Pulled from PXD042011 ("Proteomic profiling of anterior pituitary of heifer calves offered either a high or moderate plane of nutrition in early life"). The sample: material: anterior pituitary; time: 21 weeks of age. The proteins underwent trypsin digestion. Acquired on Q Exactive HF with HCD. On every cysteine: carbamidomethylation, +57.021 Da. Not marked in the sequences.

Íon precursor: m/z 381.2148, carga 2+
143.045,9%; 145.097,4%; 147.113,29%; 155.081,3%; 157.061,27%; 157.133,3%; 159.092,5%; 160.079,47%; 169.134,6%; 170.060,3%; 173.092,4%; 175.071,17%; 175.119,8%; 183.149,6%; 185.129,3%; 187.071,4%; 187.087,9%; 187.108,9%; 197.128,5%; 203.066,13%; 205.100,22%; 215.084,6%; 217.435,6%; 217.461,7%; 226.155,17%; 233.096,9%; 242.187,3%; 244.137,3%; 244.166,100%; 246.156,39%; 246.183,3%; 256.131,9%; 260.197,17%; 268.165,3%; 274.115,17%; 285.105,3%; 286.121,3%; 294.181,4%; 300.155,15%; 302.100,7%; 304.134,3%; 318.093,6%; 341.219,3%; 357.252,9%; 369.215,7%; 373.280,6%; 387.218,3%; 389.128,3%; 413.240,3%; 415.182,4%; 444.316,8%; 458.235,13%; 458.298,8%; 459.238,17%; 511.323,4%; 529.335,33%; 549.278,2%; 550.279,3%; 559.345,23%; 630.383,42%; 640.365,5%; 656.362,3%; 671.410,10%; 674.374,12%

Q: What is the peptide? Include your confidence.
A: MTATLPK
Confidence: secure

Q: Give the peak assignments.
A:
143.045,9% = ?; 145.097,4% = ?; 147.113,29% = y1; 155.081,3% = ?; 157.061,27% = ?; 157.133,3% = ?; 159.092,5% = ?; 160.079,47% = ?; 169.134,6% = ?; 170.060,3% = ?; 173.092,4% = ?; 175.071,17% = ?; 175.119,8% = ?; 183.149,6% = ?; 185.129,3% = ?; 187.071,4% = ?; 187.087,9% = ?; 187.108,9% = ?; 197.128,5% = ?; 203.066,13% = ?; 205.100,22% = a2; 215.084,6% = b2-H2O; 217.435,6% = ?; 217.461,7% = ?; 226.155,17% = y2-H2O; 233.096,9% = b2; 242.187,3% = ?; 244.137,3% = ?; 244.166,100% = y2; 246.156,39% = ?; 246.183,3% = ?; 256.131,9% = ?; 260.197,17% = ?; 268.165,3% = ?; 274.115,17% = ?; 285.105,3% = ?; 286.121,3% = b3-H2O; 294.181,4% = ?; 300.155,15% = ?; 302.100,7% = ?; 304.134,3% = b3; 318.093,6% = ?; 341.219,3% = ?; 357.252,9% = y3; 369.215,7% = ?; 373.280,6% = ?; 387.218,3% = ?; 389.128,3% = ?; 413.240,3% = ?; 415.182,4% = ?; 444.316,8% = ?; 458.235,13% = ?; 458.298,8% = y4; 459.238,17% = ?; 511.323,4% = y5-H2O; 529.335,33% = y5; 549.278,2% = ?; 550.279,3% = ?; 559.345,23% = ?; 630.383,42% = y6; 640.365,5% = ?; 656.362,3% = ?; 671.410,10% = ?; 674.374,12% = ?
Looks chimeric with: SDDALLK [z=2] - 203.066 is b2 | 260.197 is y2 | 318.093 is b3 | 373.280 is y3 | 389.128 is b4 | 444.316 is y4 | 559.345 is y5 | 674.374 is y6